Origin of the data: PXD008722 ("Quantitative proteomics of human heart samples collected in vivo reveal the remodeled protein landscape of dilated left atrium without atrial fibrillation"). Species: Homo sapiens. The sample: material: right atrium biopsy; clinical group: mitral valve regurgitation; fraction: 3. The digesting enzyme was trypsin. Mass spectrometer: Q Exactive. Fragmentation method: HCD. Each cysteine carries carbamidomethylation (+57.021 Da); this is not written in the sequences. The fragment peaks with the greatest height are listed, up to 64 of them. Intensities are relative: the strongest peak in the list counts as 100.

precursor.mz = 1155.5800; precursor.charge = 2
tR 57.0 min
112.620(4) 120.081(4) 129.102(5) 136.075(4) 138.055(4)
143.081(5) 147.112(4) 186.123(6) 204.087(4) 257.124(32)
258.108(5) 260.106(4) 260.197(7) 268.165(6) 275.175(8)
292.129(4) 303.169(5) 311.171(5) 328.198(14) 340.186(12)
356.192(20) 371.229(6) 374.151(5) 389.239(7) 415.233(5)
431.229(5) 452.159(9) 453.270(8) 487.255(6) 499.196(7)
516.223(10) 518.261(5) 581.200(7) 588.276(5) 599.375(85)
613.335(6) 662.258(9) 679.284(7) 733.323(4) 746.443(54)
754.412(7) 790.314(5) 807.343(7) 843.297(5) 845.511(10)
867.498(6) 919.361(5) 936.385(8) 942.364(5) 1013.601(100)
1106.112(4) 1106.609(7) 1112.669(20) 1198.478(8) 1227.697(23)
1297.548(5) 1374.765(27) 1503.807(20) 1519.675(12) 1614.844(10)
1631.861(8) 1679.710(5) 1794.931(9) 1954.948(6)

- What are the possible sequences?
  {"AANVCYQEFDVPAVFPIELK": 0.99}

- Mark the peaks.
  120.081 Imm-F
129.102 y1-H2O
136.075 Imm-Y
143.081 b2
147.112 y1
257.124 b3
258.108 int QE
260.106 int VC
260.197 y2
268.165 int VPA
292.129 int YQ
328.198 a4
340.186 int PIE
356.192 b4
371.229 y3-H2O
374.151 int NVC
389.239 y3
415.233 int PAVF
452.159 int CYQ
453.270 int PIEL
487.255 int FPIE
499.196 b5-NH3
516.223 b5
581.200 int CYQE
599.375 y5
662.258 b6-NH3
679.284 b6
746.443 y6
790.314 b7-NH3
807.343 b7
845.511 y7
919.361 b8-NH3
936.385 b8
1013.601 y9
1112.669 y10
1198.478 b10
1227.697 y11
1297.548 b11
1374.765 y12
1503.807 y13
1614.844 y14-NH3
1631.861 y14
1794.931 y15
1954.948 y16